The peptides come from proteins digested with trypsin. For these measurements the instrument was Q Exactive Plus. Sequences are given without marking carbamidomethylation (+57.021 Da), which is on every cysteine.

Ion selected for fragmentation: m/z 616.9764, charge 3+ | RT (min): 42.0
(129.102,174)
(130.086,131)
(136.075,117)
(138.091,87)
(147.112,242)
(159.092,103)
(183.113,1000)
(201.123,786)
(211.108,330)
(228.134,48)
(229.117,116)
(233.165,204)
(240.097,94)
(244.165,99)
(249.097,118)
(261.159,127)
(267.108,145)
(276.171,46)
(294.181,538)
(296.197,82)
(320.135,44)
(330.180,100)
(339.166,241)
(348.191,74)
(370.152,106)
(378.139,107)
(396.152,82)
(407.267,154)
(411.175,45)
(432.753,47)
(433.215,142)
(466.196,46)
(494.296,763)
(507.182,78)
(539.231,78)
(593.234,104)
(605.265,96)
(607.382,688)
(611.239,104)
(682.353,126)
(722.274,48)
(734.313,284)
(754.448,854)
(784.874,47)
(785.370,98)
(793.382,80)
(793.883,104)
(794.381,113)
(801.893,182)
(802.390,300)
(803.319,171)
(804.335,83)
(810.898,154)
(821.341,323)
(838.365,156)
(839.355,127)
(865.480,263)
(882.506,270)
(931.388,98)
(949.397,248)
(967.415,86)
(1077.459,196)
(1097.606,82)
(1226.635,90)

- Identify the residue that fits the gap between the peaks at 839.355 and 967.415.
  Observed 128.060, residue mass 128.059, matched to glutamine (Q).

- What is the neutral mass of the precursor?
  Using (m/z − 1.00728) × 3, the mass is 1847.907 Da.

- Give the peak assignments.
  y1 (147.112); y2 (294.181); y3 (407.267); y4 (494.296); y5 (607.382); y6 (754.448); y7 (882.506); y9 (1097.606); y10 (1226.635); y11 2+ (682.353); y13 2+ (810.898); b2 (229.117); b7 (839.355); b8 (967.415); y1-H2O (129.102); y1-NH3 (130.086); y2-H2O (276.171); y7-NH3 (865.480); y7-H2O 2+ (432.753); y13-H2O 2+ (801.893); y13-NH3 2+ (802.390); b2-H2O (211.108); b3-H2O (339.166); b5-H2O (605.265); b6-H2O (734.313); b7-H2O (821.341); b7-H2O 2+ (411.175); b8-H2O (949.397); b9-H2O (1077.459); b9-H2O 2+ (539.231); a2 (201.123); internal-VQ (228.134); internal-FL-CO (233.165); internal-EH-H2O (249.097); internal-FL (261.159); internal-EH (267.108); internal-FLS-H2O (330.180); internal-FLS (348.191); internal-EHE-H2O (378.139); internal-EHE (396.152)

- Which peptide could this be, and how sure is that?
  {"EVQEHESQQFLSLFK": "99%"}

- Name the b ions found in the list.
  b2, b7 and b8.

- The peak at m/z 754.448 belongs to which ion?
  The m/z 754.448 peak is y6, meaning the last 6 residues (FLSLFK), charge 1+.